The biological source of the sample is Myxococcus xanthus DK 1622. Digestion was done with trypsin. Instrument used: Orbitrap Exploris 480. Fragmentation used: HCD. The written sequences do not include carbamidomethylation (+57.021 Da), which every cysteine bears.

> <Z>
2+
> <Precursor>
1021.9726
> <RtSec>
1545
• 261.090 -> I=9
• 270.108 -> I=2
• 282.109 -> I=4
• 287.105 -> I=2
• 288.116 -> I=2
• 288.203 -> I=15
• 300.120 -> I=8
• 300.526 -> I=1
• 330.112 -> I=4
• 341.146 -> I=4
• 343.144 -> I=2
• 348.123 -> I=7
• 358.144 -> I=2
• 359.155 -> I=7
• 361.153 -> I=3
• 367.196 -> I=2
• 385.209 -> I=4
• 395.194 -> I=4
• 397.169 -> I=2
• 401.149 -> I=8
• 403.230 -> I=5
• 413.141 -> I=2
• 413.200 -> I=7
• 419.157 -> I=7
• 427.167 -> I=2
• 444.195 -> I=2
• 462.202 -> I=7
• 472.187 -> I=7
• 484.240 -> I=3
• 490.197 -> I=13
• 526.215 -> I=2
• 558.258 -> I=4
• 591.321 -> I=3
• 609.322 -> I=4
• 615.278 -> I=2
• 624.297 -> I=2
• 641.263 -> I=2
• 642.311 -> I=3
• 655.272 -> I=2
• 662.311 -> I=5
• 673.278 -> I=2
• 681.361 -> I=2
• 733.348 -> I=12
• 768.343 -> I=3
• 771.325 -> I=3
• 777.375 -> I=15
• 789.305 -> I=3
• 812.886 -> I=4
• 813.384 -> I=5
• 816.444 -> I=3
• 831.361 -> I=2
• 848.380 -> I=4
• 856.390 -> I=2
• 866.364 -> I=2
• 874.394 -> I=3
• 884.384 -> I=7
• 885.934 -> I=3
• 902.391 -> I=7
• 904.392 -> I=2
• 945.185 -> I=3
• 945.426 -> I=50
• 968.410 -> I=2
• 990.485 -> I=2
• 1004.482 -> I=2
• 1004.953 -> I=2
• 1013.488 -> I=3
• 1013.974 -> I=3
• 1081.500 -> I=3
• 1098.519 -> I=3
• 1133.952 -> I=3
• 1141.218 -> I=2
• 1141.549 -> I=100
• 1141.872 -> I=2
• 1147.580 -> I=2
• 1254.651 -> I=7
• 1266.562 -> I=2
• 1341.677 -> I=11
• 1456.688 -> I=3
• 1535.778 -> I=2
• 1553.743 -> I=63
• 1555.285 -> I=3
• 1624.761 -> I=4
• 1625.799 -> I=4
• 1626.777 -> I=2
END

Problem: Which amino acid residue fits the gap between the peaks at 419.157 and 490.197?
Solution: Gap: 71.040 | Match: alanine (A) | Residue mass: 71.037

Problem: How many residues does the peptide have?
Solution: Peptide length = 20 residues.

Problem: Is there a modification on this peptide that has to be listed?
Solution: The answer is no.

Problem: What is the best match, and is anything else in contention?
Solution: MESAAPDSLPVPDASGDDLR
Confidence: 0.99

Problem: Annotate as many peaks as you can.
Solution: 261.090 b2, 282.109 PDS-18 internal, 288.203 y2, 300.120 PDS internal, 330.112 b3-18, 348.123 b3, 359.155 ESAA internal, 401.149 b4-18, 403.230 y3, 413.200 PDSL internal, 419.157 b4, 462.202 a5, 472.187 b5-18, 490.197 b5, 558.258 y5-17, 609.322 PDSLPV internal, 662.311 y6, 733.348 y7, 777.375 y15^2, 789.305 b8, 812.886 y16^2, 813.384 y16^2 isotope, 848.380 y8, 874.394 a9, 884.384 b9-18, 902.391 b9, 945.426 y9, 1098.519 b11, 1141.549 y11, 1341.677 y13, 1456.688 y14, 1553.743 y15

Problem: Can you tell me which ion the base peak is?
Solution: The ion observed at m/z 1141.549 is y11. It represents the last 11 residues (PVPDASGDDLR), charge 1+.